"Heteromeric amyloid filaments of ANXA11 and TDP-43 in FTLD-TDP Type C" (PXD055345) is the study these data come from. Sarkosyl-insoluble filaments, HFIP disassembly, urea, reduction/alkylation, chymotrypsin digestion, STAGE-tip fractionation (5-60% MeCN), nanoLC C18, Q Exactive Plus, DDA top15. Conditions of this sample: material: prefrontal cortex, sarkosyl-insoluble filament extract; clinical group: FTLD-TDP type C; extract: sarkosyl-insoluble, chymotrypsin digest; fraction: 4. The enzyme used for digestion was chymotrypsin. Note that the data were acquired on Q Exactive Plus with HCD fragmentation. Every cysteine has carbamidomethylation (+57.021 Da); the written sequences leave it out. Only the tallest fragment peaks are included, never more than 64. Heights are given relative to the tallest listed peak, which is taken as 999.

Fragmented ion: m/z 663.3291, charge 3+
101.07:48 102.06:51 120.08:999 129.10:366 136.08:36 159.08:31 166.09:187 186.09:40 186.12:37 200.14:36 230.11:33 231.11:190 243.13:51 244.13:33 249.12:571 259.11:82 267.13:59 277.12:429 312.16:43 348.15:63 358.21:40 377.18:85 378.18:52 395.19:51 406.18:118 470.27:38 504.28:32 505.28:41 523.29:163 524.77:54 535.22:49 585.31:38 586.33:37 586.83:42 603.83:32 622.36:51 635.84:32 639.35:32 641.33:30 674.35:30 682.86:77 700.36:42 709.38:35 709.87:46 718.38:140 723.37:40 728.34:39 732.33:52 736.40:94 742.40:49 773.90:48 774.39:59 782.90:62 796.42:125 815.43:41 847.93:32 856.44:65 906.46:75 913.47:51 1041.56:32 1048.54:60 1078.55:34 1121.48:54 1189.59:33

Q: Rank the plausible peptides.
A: EFFEASAKDNINVKQTF
Assignment confidence: very high
Also possible: none in contention

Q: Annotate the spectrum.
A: 101.07 is Q immonium | 102.06 is a1 | 120.08 is F immonium | 159.08 is int. AS | 166.09 is y1 | 200.14 is int. AK | 230.11 is int. QT | 244.13 is int. KD | 249.12 is a2 | 259.11 is b2-H2O | 267.13 is y2 | 277.12 is b2 | 348.15 is int. FEA | 358.21 is int. KQT | 377.18 is y3-H2O | 395.19 is y3 | 406.18 is b3-H2O | 470.27 is int. NVKQ | 505.28 is y4-H2O | 523.29 is y4 | 535.22 is b4-H2O | 603.83 is y10 2+ | 622.36 is y5 | 639.35 is y11 2+ | 674.35 is y12-NH3 2+ | 682.86 is y12 2+ | 709.38 is y13-H2O 2+ | 709.87 is y13-NH3 2+ | 718.38 is y13 2+ | 736.40 is y6 | 773.90 is y14-H2O 2+ | 774.39 is y14-NH3 2+ | 782.90 is y14 2+ | 847.93 is y15-NH3 2+ | 856.44 is y15 2+ | 1078.55 is y9 | 1121.48 is b10-H2O

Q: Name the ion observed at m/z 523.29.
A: Peak m/z 523.29 -> y4: the last 4 residues (KQTF), charge 1+.

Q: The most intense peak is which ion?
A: That's F immonium at m/z 120.08, in other words the immonium ion of phenylalanine.